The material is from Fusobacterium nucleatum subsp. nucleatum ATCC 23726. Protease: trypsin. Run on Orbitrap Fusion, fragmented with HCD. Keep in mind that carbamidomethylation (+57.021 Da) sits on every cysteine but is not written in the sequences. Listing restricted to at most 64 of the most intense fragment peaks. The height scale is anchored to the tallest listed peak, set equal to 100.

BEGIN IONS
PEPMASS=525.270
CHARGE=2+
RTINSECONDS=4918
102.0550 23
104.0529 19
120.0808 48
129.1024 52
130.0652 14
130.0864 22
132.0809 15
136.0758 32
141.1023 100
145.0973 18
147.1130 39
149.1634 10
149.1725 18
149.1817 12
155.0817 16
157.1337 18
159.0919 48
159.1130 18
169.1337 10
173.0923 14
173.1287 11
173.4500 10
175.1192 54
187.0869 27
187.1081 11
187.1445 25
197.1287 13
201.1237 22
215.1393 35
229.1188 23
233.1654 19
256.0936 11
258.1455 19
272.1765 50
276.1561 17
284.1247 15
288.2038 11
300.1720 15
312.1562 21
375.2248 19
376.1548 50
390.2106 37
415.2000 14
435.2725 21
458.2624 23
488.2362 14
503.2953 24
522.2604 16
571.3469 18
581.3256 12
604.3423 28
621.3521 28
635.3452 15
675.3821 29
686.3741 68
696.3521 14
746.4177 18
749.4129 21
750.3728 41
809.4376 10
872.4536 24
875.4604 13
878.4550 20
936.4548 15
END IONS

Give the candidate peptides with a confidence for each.
LWDIM[Oxidation]VEK, 99%

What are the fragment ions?
147.1130 y1 +K; 276.1561 y2 +E; 375.2248 y3 +V; 522.2604 y4 +M[Oxidation]; 635.3452 y5 +I; 750.3728 y6 +D; 936.4548 y7 +W; 300.1720 b2 +LW; 415.2000 b3 +D; 129.1024 y1-H2O; 130.0864 y1-NH3; 258.1455 y2-H2O; 458.2624 y4-CH4SO; 571.3469 y5-CH4SO; 686.3741 y6-CH4SO; 872.4536 y7-CH4SO; 272.1765 a2; 376.1548 int. DIM[Oxidation]; 102.0550 imm E; 104.0529 imm M; 159.0919 imm W

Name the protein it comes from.
ABC transporter, ATP-binding protein (HMPREF0397_0640, D5RBQ5), residues 92 to 99.